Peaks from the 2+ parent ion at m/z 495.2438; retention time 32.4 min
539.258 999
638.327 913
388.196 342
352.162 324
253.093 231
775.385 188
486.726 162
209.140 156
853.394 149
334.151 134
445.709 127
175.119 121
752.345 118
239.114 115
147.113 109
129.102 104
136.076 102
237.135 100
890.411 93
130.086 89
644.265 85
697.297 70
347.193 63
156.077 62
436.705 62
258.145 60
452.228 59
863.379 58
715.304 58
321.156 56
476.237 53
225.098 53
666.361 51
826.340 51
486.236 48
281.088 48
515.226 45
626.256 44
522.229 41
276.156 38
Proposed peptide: VDHVSNYR (confidence 0.99)
Elemental formula: C42H64N14O14
Calculated monoisotopic mass: 988.4726 Da
Error: +0.4 ppm
Backbone bonds with an ion: 6 of 7
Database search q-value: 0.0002
Protein match: RNA-binding motif protein, X-linked 2 (RBMX2, Q9Y388)
Protein's organism: Homo sapiens
Neutral mass: 988.473 Da
Order taken from the database: N6-Y7
Assigned peaks: 175.119 y1, 452.228 y3, 539.258 y4, 638.327 y5, 775.385 y6, 388.196 y6^2+, 890.411 y7, 445.709 y7^2+, 352.162 b3, 321.156 y2-17, 522.229 y4-17, 436.705 y7-18^2+, 334.151 b3-18, 486.236 precursor-18^2+, 486.726 precursor-17^2+, 209.140 int. HV-28, 225.098 int. DH-28, 237.135 int. HV, 253.093 int. DH, 136.076 imm(Y)
Likely also present: HTFEEAEK, charge 2, m/z 495.73; its peaks: 147.113 y1, 239.114 b2, 276.156 y2, 347.193 y3, 476.237 y4, 515.226 b4, 644.265 b5, 715.304 b6, 752.345 y6, 853.394 y7

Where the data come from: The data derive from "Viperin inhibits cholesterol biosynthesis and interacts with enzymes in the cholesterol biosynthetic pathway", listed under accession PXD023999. Species of origin: Homo sapiens. Sample details: strain: HEK293T; material: cells; genotype: 3x-FLAG-viperin overexpression; treatment: anti-FLAG pull-down; extract: anti-FLAG immunoprecipitation. Digested with trypsin. MS2 spectra: HCD, acquired on Orbitrap Fusion.